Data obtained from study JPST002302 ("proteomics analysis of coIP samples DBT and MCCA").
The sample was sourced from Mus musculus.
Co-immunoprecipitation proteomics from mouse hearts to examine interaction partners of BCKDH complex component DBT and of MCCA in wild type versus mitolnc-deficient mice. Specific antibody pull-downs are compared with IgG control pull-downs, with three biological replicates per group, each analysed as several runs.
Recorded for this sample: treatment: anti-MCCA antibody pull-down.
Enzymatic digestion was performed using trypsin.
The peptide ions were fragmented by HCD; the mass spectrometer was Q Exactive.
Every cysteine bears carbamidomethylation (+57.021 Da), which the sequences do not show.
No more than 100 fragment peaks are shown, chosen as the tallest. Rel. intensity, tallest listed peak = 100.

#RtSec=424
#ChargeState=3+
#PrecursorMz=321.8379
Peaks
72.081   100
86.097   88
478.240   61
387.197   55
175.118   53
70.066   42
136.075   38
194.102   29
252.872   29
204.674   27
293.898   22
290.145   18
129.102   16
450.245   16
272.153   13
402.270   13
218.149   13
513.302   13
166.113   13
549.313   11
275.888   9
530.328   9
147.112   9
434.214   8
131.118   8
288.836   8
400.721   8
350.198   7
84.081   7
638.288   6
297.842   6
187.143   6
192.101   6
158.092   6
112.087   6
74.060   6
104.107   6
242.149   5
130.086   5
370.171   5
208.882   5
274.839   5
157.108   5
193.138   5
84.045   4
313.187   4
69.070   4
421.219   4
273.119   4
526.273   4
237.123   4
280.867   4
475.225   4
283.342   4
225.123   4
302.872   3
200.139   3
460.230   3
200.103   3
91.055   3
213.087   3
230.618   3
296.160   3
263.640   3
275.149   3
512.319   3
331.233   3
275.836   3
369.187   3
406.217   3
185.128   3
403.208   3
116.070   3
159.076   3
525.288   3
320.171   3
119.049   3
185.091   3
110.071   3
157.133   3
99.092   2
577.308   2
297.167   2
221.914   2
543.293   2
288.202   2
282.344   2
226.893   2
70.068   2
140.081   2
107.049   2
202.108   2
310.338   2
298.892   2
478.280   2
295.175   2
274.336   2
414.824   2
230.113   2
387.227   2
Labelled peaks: 175.118 = y1 +R, 290.145 = y2 +D, 387.197 = y3 +P, 194.102 = y3^2+, 543.293 = y5 +GV, 320.171 = b2 +RY, 421.219 = b3 +T, 478.240 = b4 +G, 577.308 = b5 +V, 157.108 = y1-H2O, 158.092 = y1-NH3, 273.119 = y2-NH3, 369.187 = y3-H2O, 370.171 = y3-NH3, 403.208 = b3-H2O, 202.108 = b3-H2O^2+, 460.230 = b4-H2O, 230.618 = b4-H2O^2+, 450.245 = a4, 549.313 = a5, 159.076 = TG internal, 185.091 = PD-CO internal, 213.087 = PD internal, 70.066 = imm(P), 72.081 = imm(V), 74.060 = imm(T), 112.087 = imm(R-NH3), 136.075 = imm(Y)
Peptide call: RYTGVPDR (prob. 99%)
Modifications: none | Share of listed intensity explained: 50% | Order taken from the database: R1-Y2